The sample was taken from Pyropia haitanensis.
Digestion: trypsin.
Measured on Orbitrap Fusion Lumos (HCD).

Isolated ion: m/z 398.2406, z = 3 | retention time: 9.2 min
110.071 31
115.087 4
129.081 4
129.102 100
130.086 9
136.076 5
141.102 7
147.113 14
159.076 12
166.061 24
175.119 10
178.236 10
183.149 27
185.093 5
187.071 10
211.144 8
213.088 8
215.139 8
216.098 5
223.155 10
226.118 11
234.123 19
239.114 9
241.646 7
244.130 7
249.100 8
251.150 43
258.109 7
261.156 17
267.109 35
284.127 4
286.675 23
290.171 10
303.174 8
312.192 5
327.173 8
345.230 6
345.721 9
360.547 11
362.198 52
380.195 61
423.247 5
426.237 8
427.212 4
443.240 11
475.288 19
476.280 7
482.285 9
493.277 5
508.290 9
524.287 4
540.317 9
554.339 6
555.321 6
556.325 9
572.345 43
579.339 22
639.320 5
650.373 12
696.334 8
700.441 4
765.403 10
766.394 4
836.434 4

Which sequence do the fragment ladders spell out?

Precursor record: m/z 398.2406 | charge 3+ | neutral mass 1191.700 Da.

Here is the y series, read from the C-terminus and starting from water plus a proton (19.018):
y1 147.113: +128.095 = K
y2 261.156: +114.043 = N
y3 362.198: +101.042 = T
y4 475.288: +113.090 = L/I
y5 572.345: +97.057 = P
y6 700.441: +128.096 = K
Gap between the last y ion and the whole peptide (MH+): 492.27 = a gap that this step does not resolve

Beginning at a proton (1.007), read the b ions from the N-terminus:
b2 251.150: +250.143 = a gap that may be H + L/I (this step gives no order)
b3 380.195: +129.045 = E
b4 493.277: +113.082 = L/I

That gives (250.143 Da)ELKPLTNK; these steps do not settle the rest. Any L could be I.

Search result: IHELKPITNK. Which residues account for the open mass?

The gap of 250.143 is IH, calculated 250.143.
The peptide's calculated mass is 1191.698 Da.

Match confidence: 99%
Explained peaks:
imm(H)	110.071
y1-18	129.102
y1-17	130.086
y1	147.113
int PI-28	183.149
int PI	211.144
int IT	215.139
int TN	216.098
a2	223.155
int HE-28	239.114
y2-17	244.130
int HE-18	249.100
b2	251.150
y2	261.156
int HE	267.109
y5^2	286.675
int PIT	312.192
y9^3	360.547
y3	362.198
b3	380.195
int PITN	426.237
y4	475.288
b4	493.277
int HELK	508.290
y9^2	540.317
y5-18	554.339
y5-17	555.321
y5	572.345
y6	700.441